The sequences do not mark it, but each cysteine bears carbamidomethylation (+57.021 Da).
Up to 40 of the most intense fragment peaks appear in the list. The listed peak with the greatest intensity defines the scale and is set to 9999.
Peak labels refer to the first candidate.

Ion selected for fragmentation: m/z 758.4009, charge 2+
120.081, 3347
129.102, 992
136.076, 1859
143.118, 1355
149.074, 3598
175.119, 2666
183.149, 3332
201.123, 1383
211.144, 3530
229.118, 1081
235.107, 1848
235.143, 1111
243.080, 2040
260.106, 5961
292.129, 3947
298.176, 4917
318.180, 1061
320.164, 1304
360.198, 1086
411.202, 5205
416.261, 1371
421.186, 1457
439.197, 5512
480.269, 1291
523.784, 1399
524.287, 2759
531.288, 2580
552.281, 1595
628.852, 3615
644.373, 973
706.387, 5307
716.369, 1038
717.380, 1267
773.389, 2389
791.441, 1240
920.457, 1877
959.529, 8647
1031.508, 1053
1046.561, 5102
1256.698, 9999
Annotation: {"imm. F": 120.081, "y1": 175.119, "internal-PL-CO": 183.149, "internal-LS": 201.123, "internal-PL": 211.144, "internal-ID": 229.118, "b2-NH3": 243.080, "b2": 260.106, "internal-PLS": 298.176, "y3": 416.261, "y8++": 480.269, "y9++": 523.784, "y4": 531.288, "y11++": 628.852, "y5": 644.373, "y6": 791.441, "y8": 959.529, "y9": 1046.561, "y11": 1256.698}
Leading candidate: MQPLSPAFIDQLR
Reliability: firm
Modified residues: none; Molecular formula: C68H110N18O19S; Monoisotopic mass: 1514.7915 Da; Mass error: -2.8 ppm; Share of listed intensity explained: 58%; Backbone bonds with an ion: 8 of 12; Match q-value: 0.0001; Neutral mass: 1514.787 Da; Order taken from the database: M1-Q2, P3-L4, P6-A7, Q11-L12

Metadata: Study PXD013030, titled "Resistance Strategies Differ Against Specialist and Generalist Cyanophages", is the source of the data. Experimental condition: organism: Synechococcus; treatment: uninfected. The protein sample was treated with trypsin for digestion. Fragmentation was carried out by HCD, with Q Exactive as the instrument.